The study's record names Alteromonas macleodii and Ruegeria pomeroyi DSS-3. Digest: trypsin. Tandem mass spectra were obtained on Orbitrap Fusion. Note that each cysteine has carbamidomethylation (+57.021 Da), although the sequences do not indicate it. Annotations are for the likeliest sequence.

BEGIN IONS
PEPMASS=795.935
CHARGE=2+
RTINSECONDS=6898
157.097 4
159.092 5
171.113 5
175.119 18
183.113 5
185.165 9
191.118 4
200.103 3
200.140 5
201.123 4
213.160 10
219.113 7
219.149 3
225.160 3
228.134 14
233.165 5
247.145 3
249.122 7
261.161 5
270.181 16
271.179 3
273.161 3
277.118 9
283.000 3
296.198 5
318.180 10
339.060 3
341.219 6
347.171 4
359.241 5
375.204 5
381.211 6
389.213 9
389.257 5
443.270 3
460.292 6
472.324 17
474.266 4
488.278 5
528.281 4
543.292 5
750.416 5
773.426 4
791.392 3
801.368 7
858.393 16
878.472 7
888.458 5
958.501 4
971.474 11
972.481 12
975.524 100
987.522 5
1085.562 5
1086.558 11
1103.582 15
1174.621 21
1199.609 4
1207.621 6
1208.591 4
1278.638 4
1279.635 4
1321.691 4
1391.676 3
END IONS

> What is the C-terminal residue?
Arginine (R).

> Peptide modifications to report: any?
No modification to report.

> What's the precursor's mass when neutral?
1589.855 Da = 2 × (m/z − 1.00728).

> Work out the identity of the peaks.
y1	175.12
y4	472.32
y6	750.42
y8	878.47
y9	975.52
y10	1103.58
y11	1174.62
y12	1321.69
b2	157.10
b3	270.18
y2-NH3	271.18
y9-NH3	958.50
y10-NH3	1086.56
y10-H2O++	543.29
GL internal	171.11
FA-CO internal	191.12
AQ internal	200.10
FA internal	219.11
LF-CO internal	233.17
LF internal	261.16
GLF internal	318.18
FAQ internal	347.17

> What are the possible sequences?
VGLFAQPGAYDALIR
ID confidence: high
Another precursor seems to contribute: EFLNILGPDDDIAR, charge 2, m/z 794.40; its peaks: b2 277.12, y3 359.24, y4 474.27, y7 801.37, y8 858.39, y9 971.47